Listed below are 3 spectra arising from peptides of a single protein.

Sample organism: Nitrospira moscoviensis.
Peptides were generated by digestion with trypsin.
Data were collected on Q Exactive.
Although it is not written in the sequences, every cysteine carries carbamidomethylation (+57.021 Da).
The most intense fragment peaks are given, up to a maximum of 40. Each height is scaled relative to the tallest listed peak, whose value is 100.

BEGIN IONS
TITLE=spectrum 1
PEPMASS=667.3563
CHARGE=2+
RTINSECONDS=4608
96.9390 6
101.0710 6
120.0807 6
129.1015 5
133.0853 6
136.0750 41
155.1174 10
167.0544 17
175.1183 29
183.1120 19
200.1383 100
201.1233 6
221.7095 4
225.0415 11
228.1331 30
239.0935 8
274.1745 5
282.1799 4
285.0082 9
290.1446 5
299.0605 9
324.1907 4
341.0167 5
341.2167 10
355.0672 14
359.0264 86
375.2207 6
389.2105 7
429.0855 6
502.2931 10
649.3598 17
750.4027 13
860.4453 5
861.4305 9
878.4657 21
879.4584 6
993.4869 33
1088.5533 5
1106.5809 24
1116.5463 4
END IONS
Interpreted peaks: imm. Q = 101.0710, imm. F = 120.0807, y1 = 175.1183, a2 = 200.1383, b2 = 228.1331, y2 = 290.1446, b3-NH3 = 324.1907, b3 = 341.2167, y3 = 389.2105, y4 = 502.2931, y5 = 649.3598, y6 = 750.4027, y7-H2O = 860.4453, y7-NH3 = 861.4305, y7 = 878.4657, y8 = 993.4869, y9-H2O = 1088.5533, y9 = 1106.5809
Candidate peptides:
1. NLLDQTFIVDR - firm, 99%

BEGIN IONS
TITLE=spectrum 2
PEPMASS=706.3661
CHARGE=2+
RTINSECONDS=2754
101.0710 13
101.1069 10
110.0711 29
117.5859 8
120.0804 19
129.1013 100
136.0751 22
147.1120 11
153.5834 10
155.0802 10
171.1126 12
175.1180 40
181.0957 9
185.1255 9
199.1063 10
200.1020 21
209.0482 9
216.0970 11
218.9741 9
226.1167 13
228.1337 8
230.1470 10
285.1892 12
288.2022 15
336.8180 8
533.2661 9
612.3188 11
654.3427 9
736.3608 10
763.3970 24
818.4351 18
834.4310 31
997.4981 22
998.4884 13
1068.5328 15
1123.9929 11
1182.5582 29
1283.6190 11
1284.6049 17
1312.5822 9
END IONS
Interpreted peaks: imm. Q = 101.0710, a1 = 101.1069, imm. F = 120.0804, imm. Y = 136.0751, y1 = 175.1180, b2 = 230.1470, y6 = 763.3970, y7 = 834.4310, y8 = 997.4981, y9 = 1068.5328, y11 = 1283.6190
Candidate peptides:
1. KTNAYAAFLQER - firm, 99%

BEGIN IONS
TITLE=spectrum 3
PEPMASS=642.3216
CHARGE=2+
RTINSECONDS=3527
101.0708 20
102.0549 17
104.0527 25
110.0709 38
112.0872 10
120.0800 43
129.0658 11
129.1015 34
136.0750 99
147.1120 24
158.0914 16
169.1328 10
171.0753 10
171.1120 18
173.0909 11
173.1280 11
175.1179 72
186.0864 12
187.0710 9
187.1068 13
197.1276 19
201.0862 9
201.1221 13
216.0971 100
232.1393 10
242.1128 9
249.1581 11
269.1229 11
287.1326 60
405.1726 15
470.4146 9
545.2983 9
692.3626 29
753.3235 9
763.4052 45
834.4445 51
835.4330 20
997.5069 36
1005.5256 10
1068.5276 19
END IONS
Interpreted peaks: imm. Q = 101.0708, imm. E = 102.0549, imm. R-NH3 = 112.0872, imm. F = 120.0800, imm. Y = 136.0750, y1-NH3 = 158.0914, y1 = 175.1179, internal-NA = 186.0864, b2 = 216.0971, b3-H2O = 269.1229, b3 = 287.1326, y4 = 545.2983, y5 = 692.3626, y6 = 763.4052, y7 = 834.4445, y8 = 997.5069, y9 = 1068.5276
Candidate peptides:
1. TNAYAAFLQER - firm, 99%

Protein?
Iron(III) dicitrate transport protein FecA (fecA, A0A0K2G9R9).

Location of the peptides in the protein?
KTNAYAAFLQER (482-493), TNAYAAFLQER (483-493), NLLDQTFIVDR (780-790).

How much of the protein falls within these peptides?
23 of 810 residues, which is 3%.